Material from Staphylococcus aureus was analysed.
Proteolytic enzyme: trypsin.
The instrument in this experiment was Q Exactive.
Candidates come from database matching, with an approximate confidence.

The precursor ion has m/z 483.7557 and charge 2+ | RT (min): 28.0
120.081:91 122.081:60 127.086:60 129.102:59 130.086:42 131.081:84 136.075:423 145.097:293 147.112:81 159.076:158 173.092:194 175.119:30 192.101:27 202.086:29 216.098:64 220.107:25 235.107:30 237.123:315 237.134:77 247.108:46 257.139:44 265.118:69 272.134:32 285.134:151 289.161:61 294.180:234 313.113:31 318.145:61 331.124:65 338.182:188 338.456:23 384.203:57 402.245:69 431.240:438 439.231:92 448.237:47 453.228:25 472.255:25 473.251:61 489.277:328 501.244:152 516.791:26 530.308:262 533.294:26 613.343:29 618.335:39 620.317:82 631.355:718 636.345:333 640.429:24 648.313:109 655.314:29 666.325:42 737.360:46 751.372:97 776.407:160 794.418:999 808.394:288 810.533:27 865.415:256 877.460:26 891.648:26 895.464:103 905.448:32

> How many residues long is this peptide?
It has 8 residues.

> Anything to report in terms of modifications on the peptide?
None.

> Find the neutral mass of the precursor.
965.497 Da, which is the difference m/z − 1.00728 multiplied by 2.

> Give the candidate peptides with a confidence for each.
ATYTVHFK (99%)

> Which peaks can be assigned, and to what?
794.418,y6
631.355,y5
431.240,y3
136.075,immonium Y
237.123,internal TY-CO
145.097,a2
530.308,y4
294.180,y2
173.092,b2
338.182,internal TVH
776.407,y6-H2O
501.244,internal YTVH
285.134,internal HF
895.464,y7
439.231,y7-H2O++
120.081,immonium F
147.112,y1
237.134,internal VH
265.118,internal TY
318.145,b3-H2O
129.102,y1-H2O
384.203,internal VHF
448.237,y7++
247.108,internal TY-H2O
257.139,internal HF-CO
130.086,y1-NH3
613.343,y5-H2O
655.314,b6-H2O
877.460,y7-H2O

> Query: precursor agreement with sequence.
Using the theoretical m/z of 483.7558, one obtains an error of -0.2 ppm.

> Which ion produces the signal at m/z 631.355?
m/z 631.355 represents y5, namely the last 5 residues (TVHFK), charge 1+.